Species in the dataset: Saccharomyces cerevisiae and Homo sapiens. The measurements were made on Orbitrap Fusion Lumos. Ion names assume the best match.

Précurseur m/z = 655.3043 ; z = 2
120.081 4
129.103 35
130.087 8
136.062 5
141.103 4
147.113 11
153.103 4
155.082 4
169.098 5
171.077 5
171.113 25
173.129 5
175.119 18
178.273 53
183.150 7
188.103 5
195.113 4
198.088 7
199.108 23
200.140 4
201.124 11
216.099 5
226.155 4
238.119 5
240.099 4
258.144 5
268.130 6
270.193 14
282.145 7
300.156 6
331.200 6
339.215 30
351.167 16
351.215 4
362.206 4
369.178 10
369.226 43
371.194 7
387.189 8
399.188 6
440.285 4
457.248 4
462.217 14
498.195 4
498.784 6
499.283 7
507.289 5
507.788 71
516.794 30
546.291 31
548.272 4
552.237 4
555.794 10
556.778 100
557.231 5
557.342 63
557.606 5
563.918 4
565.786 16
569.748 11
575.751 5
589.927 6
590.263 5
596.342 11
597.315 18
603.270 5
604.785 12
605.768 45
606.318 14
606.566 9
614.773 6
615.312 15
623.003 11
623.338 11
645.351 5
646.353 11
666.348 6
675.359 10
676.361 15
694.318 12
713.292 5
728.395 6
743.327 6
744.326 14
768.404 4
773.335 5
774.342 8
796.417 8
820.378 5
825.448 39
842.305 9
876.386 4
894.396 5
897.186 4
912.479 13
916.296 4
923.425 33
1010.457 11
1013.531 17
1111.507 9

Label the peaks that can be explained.
129.103 is y(1)-H2O; 130.087 is y(1)-NH3; 147.113 is y(1); 171.113 is a(2); 199.108 is b(2); 258.144 is y(2)-NH3; 282.145 is b(3)-H2O; 300.156 is b(3); 362.206 is y(3); 369.178 is b(4)-H2O; 387.189 is b(4); 462.217 is y(8)²⁺; 546.291 is y(5); 555.794 is y(11)-H3PO4²⁺; 604.785 is y(11)²⁺; 606.318 is precursor-H3PO4²⁺; 615.312 is y(6)-H3PO4; 666.348 is b(7)-H3PO4; 713.292 is y(6); 728.395 is y(7)-H3PO4; 825.448 is y(8)-H3PO4; 912.479 is y(9)-H3PO4; 923.425 is y(8); 1010.457 is y(9); 1013.531 is y(10)-H3PO4; 1111.507 is y(10)

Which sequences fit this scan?
  TPTSPLS[+79.9663]PSSQK, 0.99

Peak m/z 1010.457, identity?
m/z 1010.457 is due to y(9), that is, the last 9 residues (SPLSPSSQK), charge 1+.

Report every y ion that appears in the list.
y1, y3, y5, y6, y8, y9, y10 and y11.

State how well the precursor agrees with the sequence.
Calculated m/z 655.3054 implies an error of -1.7 ppm.

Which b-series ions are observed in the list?
b2, b3 and b4.